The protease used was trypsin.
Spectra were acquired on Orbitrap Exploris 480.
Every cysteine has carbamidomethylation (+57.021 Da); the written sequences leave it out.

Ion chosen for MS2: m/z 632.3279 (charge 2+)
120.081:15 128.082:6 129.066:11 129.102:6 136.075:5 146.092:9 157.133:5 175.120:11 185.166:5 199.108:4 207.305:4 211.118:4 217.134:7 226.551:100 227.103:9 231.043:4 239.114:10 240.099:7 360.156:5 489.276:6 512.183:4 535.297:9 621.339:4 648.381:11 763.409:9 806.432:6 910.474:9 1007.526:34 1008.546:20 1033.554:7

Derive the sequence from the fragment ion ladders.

The 2+ precursor ion, m/z 632.3279, has neutral mass 1262.641 Da.

From the C-terminus, the y series, with water plus one proton (19.018) as its origin:
y1 175.120: +156.102 = R
y 535.297: +360.177 = residues left unassigned
y 648.381: +113.084 = L/I
y 763.409: +115.028 = D
y 910.474: +147.065 = F
y 1007.526: +97.052 = P
What is left from the last y ion to MH+: 256.12 = possibly Q + Q

Result: [256.12]PFDL[360.177]R, incomplete where a mass is shown. Any L could be I.

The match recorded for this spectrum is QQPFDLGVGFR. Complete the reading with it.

QQ weighs 256.117, for the gap of 256.12.
GVGF weighs 360.180, for the gap of 360.177.
Peptide mass: 1262.641 Da (calculated).

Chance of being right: 0.99
Marked peaks:
175.120: y1 +R
535.297: y5
648.381: y6 +L
763.409: y7 +D
910.474: y8 +F
1007.526: y9 +P
239.114: b2-18
240.099: b2-17
360.156: int(PFD)
120.081: Imm-F